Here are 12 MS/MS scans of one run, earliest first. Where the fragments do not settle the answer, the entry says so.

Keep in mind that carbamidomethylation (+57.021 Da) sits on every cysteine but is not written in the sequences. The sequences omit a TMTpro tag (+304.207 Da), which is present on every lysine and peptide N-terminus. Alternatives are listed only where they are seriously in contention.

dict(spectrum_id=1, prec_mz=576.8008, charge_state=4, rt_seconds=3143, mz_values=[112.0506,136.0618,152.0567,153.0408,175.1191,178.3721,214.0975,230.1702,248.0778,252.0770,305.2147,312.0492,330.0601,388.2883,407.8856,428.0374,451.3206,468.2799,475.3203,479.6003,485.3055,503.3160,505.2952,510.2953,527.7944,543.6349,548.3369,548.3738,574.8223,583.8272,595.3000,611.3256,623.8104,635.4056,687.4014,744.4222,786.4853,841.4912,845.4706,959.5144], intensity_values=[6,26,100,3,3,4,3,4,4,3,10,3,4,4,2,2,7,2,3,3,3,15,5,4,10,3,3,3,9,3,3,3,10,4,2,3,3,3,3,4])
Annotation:
m/z 305.2147: intact tag
m/z 451.3206: y1
m/z 475.3203: a2
m/z 485.3055: b2-H2O
m/z 503.3160: b2
m/z 574.8223: y9-H3PO4 2+
m/z 595.3000: y8 2+
m/z 623.8104: y9 2+
m/z 635.4056: y3
m/z 687.4014: b4
m/z 744.4222: b5
m/z 845.4706: b6
m/z 959.5144: b7
First choice: PTPSGTNVGSSGRS[Phospho]PSK (0.50); or PTPSGTNVGS[Phospho]SGRSPSK (0.25); or PTPSGTNVGSS[Phospho]GRSPSK (0.20)
Localization is not certain.

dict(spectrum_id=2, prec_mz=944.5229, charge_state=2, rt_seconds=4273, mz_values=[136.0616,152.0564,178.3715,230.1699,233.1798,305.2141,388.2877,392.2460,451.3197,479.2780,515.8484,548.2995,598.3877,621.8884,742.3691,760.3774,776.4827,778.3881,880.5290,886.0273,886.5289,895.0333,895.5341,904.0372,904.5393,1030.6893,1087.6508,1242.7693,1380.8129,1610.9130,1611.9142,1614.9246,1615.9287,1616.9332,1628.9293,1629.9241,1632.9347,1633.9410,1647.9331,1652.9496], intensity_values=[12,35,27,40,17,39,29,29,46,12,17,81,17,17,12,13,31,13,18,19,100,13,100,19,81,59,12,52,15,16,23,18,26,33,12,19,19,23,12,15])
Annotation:
m/z 305.2141: intact tag
m/z 392.2460: b1
m/z 451.3197: y1
m/z 479.2780: b2
m/z 548.2995: b3-H3PO4
m/z 598.3877: y2
m/z 621.8884: y5 2+
m/z 760.3774: b5-H3PO4
m/z 895.5341: p-H3PO4 2+
m/z 1030.6893: y3
m/z 1242.7693: y5
First choice: SSS[Phospho]PDKFK (0.90)

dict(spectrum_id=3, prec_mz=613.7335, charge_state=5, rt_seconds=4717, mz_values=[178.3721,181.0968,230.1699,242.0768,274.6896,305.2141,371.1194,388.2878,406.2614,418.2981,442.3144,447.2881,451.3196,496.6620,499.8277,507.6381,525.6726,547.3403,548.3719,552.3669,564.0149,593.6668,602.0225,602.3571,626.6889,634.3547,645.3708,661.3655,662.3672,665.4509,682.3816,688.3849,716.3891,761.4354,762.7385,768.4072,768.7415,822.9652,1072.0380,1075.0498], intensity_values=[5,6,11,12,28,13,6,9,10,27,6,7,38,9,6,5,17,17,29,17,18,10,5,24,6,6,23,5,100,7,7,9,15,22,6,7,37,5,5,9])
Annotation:
m/z 242.0768: internal DS[Dehydrated]G
m/z 305.2141: intact tag
m/z 418.2981: b1
m/z 442.3144: y2 2+
m/z 451.3196: y1
m/z 496.6620: y5 3+
m/z 499.8277: y3 2+
m/z 547.3403: b2
m/z 662.3672: b3
m/z 682.3816: y10 3+
m/z 761.4354: b4
m/z 768.7415: y13 3+
First choice: IEDVGSDEEDDS[Dehydrated]GKDKK (0.30); or IEDVGS[Dehydrated]DEEDDSGKDKK (0.30); or IEDVGSDE[Dehydrated]EDDSGKDKK (0.05); or IEDVGSDEE[Dehydrated]DDSGKDKK (0.05); or none of these (0.30)
Localization is not certain.

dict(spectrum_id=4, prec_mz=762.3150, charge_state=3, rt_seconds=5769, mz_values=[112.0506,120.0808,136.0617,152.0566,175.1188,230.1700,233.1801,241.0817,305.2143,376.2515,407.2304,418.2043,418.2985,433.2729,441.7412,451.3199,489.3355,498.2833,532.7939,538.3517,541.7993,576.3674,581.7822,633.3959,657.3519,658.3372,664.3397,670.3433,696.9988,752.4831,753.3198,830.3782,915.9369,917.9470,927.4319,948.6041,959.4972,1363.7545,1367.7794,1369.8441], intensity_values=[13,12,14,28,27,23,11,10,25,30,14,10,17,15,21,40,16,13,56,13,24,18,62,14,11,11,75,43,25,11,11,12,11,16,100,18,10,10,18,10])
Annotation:
m/z 175.1188: y1
m/z 305.2143: intact tag
m/z 376.2515: b1
m/z 407.2304: b5-H3PO4 2+
m/z 418.2043: y3
m/z 657.3519: b4-H3PO4
m/z 753.3198: internal PPWEQD
m/z 830.3782: y6
m/z 927.4319: y7
First choice: APS[Phospho]DRS[Phospho]LS[Phospho]PPWEQDR (0.95)

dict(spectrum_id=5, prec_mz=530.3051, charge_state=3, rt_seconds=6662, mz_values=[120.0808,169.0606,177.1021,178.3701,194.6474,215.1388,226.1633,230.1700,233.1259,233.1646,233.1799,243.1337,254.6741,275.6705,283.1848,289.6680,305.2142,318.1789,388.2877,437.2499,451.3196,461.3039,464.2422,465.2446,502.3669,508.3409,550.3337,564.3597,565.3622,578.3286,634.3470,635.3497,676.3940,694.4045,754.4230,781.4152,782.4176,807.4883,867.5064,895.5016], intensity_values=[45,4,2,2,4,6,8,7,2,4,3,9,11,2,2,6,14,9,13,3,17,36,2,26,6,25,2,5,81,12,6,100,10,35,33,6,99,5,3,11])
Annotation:
m/z 120.0808: Imm-F
m/z 215.1388: internal LE-CO
m/z 226.1633: y1 2+
m/z 243.1337: internal LE
m/z 254.6741: y2 2+
m/z 283.1848: y3 2+
m/z 305.2142: intact tag
m/z 318.1789: internal LGF
m/z 437.2499: a1
m/z 451.3196: y1
m/z 465.2446: b1
m/z 508.3409: y2
m/z 550.3337: a2
m/z 565.3622: y3
m/z 578.3286: b2
m/z 635.3497: b3
m/z 676.3940: y4-H2O
m/z 694.4045: y4
m/z 754.4230: a4
m/z 782.4176: b4
m/z 807.4883: y5
m/z 867.5064: a5
m/z 895.5016: b5
First choice: CLGFLEGGK (0.99)

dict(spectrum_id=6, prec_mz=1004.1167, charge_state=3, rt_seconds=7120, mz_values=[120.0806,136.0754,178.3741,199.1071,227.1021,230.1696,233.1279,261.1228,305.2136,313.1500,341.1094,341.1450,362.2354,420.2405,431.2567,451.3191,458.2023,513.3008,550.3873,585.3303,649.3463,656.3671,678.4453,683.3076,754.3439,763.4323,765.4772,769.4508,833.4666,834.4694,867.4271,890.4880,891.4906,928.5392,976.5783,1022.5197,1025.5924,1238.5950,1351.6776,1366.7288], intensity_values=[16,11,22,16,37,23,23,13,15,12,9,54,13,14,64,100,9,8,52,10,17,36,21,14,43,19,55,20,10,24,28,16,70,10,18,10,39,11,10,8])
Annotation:
m/z 136.0754: Imm-Y
m/z 199.1071: internal PE-CO
m/z 227.1021: internal PE
m/z 233.1279: internal PY-CO
m/z 261.1228: internal PY
m/z 305.2136: intact tag
m/z 341.1450: internal PEN
m/z 362.2354: b1
m/z 431.2567: b2-H3PO4
m/z 451.3191: y1
m/z 513.3008: y6 2+
m/z 550.3873: y2
m/z 585.3303: b4-H3PO4
m/z 656.3671: b5-H3PO4
m/z 678.4453: y3
m/z 683.3076: b4
m/z 754.3439: b5
m/z 765.4772: y4
m/z 769.4508: b6-H3PO4
m/z 867.4271: b6
m/z 928.5392: y5
m/z 1025.5924: y6
First choice: GS[Phospho]PGALS[Phospho]SDS[Phospho]ELPENPYSQVK (0.35); or GS[Phospho]PGALS[Phospho]S[Phospho]DSELPENPYSQVK (0.30); or GS[Phospho]PGALSS[Phospho]DS[Phospho]ELPENPYSQVK (0.30)
Localization is not certain.

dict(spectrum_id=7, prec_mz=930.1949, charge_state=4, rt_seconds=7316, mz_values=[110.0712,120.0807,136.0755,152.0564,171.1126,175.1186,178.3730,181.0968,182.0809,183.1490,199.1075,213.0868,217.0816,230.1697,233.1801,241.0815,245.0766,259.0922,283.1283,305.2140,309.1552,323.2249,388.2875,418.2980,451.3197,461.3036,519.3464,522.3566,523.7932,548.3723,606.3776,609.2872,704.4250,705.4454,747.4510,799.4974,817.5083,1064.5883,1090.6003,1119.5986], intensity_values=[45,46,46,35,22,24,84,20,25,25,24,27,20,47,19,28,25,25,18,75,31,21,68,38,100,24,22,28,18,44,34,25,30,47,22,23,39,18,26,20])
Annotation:
m/z 136.0755: Imm-Y
m/z 182.0809: y1
m/z 283.1283: y2
m/z 305.2140: intact tag
m/z 418.2980: b1
m/z 519.3464: b2
m/z 606.3776: b3
m/z 609.2872: y5
m/z 705.4454: b4
m/z 1064.5883: b8
First choice: ITSVSTGNLCTEEQSPPPRPEAY[Phospho]PIPTQTY (0.35); or ITSVSTGNLCTEEQS[Phospho]PPPRPEAYPIPTQTY (0.35); or ITSVS[Phospho]TGNLCTEEQSPPPRPEAYPIPTQTY (0.10); or ITSVST[Phospho]GNLCTEEQSPPPRPEAYPIPTQTY (0.05); or none of these (0.15)
Localization is not certain.

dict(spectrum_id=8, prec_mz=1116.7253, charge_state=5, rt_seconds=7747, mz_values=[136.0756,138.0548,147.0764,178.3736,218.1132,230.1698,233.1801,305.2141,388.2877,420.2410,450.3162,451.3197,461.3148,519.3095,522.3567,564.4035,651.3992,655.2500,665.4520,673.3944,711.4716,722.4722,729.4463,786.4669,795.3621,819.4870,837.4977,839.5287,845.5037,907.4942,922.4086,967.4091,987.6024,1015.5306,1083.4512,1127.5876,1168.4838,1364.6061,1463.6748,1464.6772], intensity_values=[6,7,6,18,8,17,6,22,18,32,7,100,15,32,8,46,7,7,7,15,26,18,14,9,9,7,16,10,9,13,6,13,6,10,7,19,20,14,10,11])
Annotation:
m/z 136.0756: Imm-Y
m/z 305.2141: intact tag
m/z 420.2410: b1
m/z 451.3197: y1
m/z 519.3095: b2
m/z 564.4035: y2
m/z 665.4520: y3
m/z 722.4722: y4
m/z 729.4463: b4
m/z 786.4669: b5
m/z 819.4870: y5-H2O
m/z 837.4977: y5
m/z 1015.5306: b13 2+
m/z 1127.5876: b8
First choice: DVPLGPEDPKEEDGSFDYS[Phospho]DEDNKPLQGS[Phospho]QTS[Phospho]LDGTIK (0.10); or DVPLGPEDPKEEDGS[Phospho]FDYSDEDNKPLQGS[Phospho]QTS[Phospho]LDGTIK (0.10); or DVPLGPEDPKEEDGS[Phospho]FDYS[Phospho]DEDNKPLQGSQTS[Phospho]LDGTIK (0.10); or DVPLGPEDPKEEDGS[Phospho]FDYS[Phospho]DEDNKPLQGS[Phospho]QTSLDGTIK (0.10); or none of these (0.60)
Localization is not certain.

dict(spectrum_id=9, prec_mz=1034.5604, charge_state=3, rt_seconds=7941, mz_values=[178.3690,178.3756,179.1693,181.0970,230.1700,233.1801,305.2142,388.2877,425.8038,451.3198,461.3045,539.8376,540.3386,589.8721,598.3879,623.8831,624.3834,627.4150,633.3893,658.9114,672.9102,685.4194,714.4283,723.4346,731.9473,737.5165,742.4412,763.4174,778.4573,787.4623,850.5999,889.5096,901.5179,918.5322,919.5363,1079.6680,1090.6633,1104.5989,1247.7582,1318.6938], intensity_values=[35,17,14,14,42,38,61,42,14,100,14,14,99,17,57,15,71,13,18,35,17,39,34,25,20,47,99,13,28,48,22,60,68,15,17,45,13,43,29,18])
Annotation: no ion series assigned
First choice: no peptide assigned

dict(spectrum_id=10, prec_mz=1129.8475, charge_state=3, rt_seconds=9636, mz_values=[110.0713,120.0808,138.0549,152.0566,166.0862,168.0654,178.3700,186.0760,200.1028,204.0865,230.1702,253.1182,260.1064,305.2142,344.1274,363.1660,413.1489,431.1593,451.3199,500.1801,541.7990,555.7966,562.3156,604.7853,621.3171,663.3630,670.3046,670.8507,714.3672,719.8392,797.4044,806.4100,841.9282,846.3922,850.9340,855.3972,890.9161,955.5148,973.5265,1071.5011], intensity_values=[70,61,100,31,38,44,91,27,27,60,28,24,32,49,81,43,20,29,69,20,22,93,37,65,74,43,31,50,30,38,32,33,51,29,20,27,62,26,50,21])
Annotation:
m/z 110.0713: Imm-H
m/z 120.0808: Imm-F
m/z 166.0862: y1
m/z 200.1028: internal AQ
m/z 253.1182: y2
m/z 260.1064: internal MQ
m/z 305.2142: intact tag
m/z 344.1274: internal PMD
m/z 363.1660: y3-H2O
m/z 431.1593: internal PMDS
m/z 555.7966: b8-H3PO4 2+
m/z 562.3156: b3-H2O
m/z 604.7853: b8 2+
m/z 621.3171: b9-H3PO4 2+
m/z 663.3630: b4-H3PO4
m/z 670.3046: b9 2+
m/z 670.8507: b10-H3PO4 2+
m/z 714.3672: b11-H3PO4 2+
m/z 719.8392: b10 2+
m/z 850.9340: b14-H3PO4 2+
m/z 855.3972: b13-H2O 2+
m/z 890.9161: b14-H2O 2+
m/z 973.5265: b7-H3PO4
m/z 1071.5011: b7
First choice: STST[Phospho]PNVHMVSTTAPMDSSLMQFTAQSF (0.30); or S[Phospho]TSTPNVHMVSTTAPMDSSLMQFTAQSF (0.30); or STS[Phospho]TPNVHMVSTTAPMDSSLMQFTAQSF (0.25); or ST[Phospho]STPNVHMVSTTAPMDSSLMQFTAQSF (0.05)
Localization is not certain.

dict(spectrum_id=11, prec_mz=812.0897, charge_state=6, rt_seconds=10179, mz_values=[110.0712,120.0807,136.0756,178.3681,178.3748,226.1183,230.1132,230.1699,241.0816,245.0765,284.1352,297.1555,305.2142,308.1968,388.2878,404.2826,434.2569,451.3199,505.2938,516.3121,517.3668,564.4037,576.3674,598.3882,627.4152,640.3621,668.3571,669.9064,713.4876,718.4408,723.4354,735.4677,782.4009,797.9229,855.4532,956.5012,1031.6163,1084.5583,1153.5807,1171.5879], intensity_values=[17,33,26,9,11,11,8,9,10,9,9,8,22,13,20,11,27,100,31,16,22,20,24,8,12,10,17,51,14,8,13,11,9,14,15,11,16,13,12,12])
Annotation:
m/z 120.0807: Imm-F
m/z 226.1183: internal PGA
m/z 230.1132: internal QT
m/z 297.1555: internal PGAA
m/z 305.2142: intact tag
m/z 308.1968: internal PPL
m/z 451.3199: y1
m/z 516.3121: y8 2+
m/z 564.4037: y2
m/z 627.4152: internal PPK
m/z 640.3621: b3
m/z 669.9064: y11 2+
m/z 718.4408: y4-NH3
m/z 735.4677: y4
m/z 855.4532: b5
m/z 956.5012: b6
m/z 1031.6163: y8
m/z 1084.5583: b7
m/z 1153.5807: b8-H2O
m/z 1171.5879: b8
First choice: FTSSQTQSPT[Phospho]PPKPPS[Phospho]PSFELGLSNFPPLPGAAGNLK as its M+1 isotope (0.25); or FTSSQTQSPTPPKPPS[Phospho]PSFELGLS[Phospho]NFPPLPGAAGNLK as its M+1 isotope (0.20); or FTSSQTQSPTPPKPPS[Phospho]PS[Phospho]FELGLSNFPPLPGAAGNLK as its M+1 isotope (0.20); or FTSSQTQSPT[Phospho]PPKPPSPSFELGLS[Phospho]NFPPLPGAAGNLK as its M+1 isotope (0.05); or none of these (0.30)
Localization is not certain.

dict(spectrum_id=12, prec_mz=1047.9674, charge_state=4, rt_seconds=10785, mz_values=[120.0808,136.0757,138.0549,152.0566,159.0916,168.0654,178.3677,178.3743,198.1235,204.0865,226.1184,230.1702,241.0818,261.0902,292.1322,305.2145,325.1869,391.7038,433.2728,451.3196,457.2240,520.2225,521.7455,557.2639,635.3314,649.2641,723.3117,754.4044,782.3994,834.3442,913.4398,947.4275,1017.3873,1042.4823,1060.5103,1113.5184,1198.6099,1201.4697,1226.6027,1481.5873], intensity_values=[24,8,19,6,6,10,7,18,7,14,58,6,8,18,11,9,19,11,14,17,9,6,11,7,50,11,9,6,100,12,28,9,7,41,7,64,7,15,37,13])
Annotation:
m/z 120.0808: Imm-F
m/z 198.1235: internal PQ-CO
m/z 226.1184: internal PQ
m/z 261.0902: internal ME
m/z 292.1322: y2
m/z 305.2145: intact tag
m/z 325.1869: internal PQV
m/z 433.2728: b1
m/z 520.2225: internal PGSFM
m/z 635.3314: b3
m/z 649.2641: internal PGSFME
m/z 754.4044: a4
m/z 782.3994: b4
m/z 913.4398: b5
m/z 1017.3873: y10
m/z 1042.4823: b6
m/z 1113.5184: b7
m/z 1198.6099: a8
m/z 1201.4697: y12
m/z 1226.6027: b8
m/z 1481.5873: y16-H3PO4
First choice: QSDFMEALPQVPGSFMEGQLLGPGS[Phospho]PSHGAADCGGCL (0.85); or none of these (0.15)

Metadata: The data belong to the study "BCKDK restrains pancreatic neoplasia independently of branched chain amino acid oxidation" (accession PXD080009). The sample originates from Mus musculus. Peptides were generated by digestion with trypsin. Fragmentation: HCD; instrument: Orbitrap Fusion Lumos.